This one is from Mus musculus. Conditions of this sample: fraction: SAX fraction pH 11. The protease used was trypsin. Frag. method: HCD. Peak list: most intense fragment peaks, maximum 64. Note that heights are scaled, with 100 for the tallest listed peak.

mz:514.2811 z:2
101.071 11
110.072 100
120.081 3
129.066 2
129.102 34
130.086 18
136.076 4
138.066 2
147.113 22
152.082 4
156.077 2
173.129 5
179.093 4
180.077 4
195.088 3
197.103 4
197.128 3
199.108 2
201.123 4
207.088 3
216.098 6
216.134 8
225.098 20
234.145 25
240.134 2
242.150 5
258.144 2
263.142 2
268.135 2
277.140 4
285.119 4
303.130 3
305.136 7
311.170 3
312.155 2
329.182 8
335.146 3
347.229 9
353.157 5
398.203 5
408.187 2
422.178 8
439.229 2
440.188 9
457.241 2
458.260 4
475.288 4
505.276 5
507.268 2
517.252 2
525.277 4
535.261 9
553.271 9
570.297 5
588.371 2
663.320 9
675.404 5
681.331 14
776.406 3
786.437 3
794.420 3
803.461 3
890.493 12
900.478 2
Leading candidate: HSQSLQLSK - confident, 99%
Chemical formula: C43H74N14O15 | Monoisotopic mass: 1026.5458 Da | Mass error: +1.8 ppm | Bond coverage: 8 of 8 | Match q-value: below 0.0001 | Residues the ladder does not order: none
Fragment assignments:
147.11	y1
234.15	y2
347.23	y3
475.29	y4
588.37	y5
675.40	y6
803.46	y7
890.49	y8
225.10	b2
353.16	b3
440.19	b4
553.27	b5
277.14	b5(2+)
681.33	b6
794.42	b7
129.10	y1-H2O
130.09	y1-NH3
216.13	y2-H2O
458.26	y4-NH3
786.44	y7-NH3
207.09	b2-H2O
335.15	b3-H2O
422.18	b4-H2O
535.26	b5-H2O
268.14	b5-H2O(2+)
663.32	b6-H2O
776.41	b7-H2O
197.10	a2
525.28	a5
505.28	parent-H2O(2+)
173.13	internal SL-CO
201.12	internal SL
216.10	internal SQ
242.15	internal LQ
285.12	internal SQS-H2O
303.13	internal SQS
311.17	internal QSL-H2O
329.18	internal QSL
457.24	internal QSLQ
101.07	immonium Q
110.07	immonium H